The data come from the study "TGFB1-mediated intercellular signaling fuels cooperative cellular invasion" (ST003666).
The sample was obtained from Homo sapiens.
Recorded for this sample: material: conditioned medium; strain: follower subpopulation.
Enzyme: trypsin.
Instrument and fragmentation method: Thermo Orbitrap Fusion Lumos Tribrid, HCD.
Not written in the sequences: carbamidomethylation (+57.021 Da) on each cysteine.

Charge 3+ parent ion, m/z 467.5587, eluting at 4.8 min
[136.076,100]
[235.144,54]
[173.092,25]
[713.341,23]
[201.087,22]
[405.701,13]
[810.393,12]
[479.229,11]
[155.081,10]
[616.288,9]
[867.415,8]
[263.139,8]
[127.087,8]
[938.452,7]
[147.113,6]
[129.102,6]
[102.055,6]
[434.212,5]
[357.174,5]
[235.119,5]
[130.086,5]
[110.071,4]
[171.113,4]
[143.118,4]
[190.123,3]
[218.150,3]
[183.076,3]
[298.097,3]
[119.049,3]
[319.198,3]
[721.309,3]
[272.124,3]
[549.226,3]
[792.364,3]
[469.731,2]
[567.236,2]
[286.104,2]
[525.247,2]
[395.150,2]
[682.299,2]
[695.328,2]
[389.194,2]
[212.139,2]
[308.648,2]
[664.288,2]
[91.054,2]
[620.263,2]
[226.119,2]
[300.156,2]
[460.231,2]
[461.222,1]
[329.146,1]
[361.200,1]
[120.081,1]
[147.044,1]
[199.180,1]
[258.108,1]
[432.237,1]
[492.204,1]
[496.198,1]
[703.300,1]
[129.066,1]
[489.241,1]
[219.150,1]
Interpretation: YVAEAGPPHCTAK
Certainty: 99%
Modifications: only the fixed ones | Mass error: -0.8 ppm | Bonds covered: 10 of 12 | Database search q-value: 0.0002
Peaks accounted for: imm E (102.055), imm H (110.071), int. GP-CO (127.087), int. AG (129.066), y1-H2O+ (129.102), y1-NH3+ (130.086), imm Y (136.076), int. VA-CO (143.118), y1+ (147.113), int. GP (155.081), int. VA (171.113), int. TA (173.092), int. AE-H2O (183.076), int. AE (201.087), y2+ (218.150), int. AGP (226.119), int. PH (235.119), a2+ (235.144), int. EAG (258.108), b2+ (263.139), int. AEA (272.124), int. HC (298.097), int. VAE (300.156), y5++ (308.648), y3+ (319.198), int. AEAG (329.146), y6++ (357.174), int. GPPH (389.194), int. PHC (395.150), y7++ (405.701), y8++ (434.212), y4-H2O+ (461.222), y9++ (469.731), y4+ (479.229), int. PPHC (492.204), int. PHCT (496.198), y10-H2O++ (525.247), int. PHCTA (567.236), y5+ (616.288), int. PPHCTA (664.288), y6-H2O+ (695.328), y6+ (713.341), y7+ (810.393), y8+ (867.415), y9+ (938.452)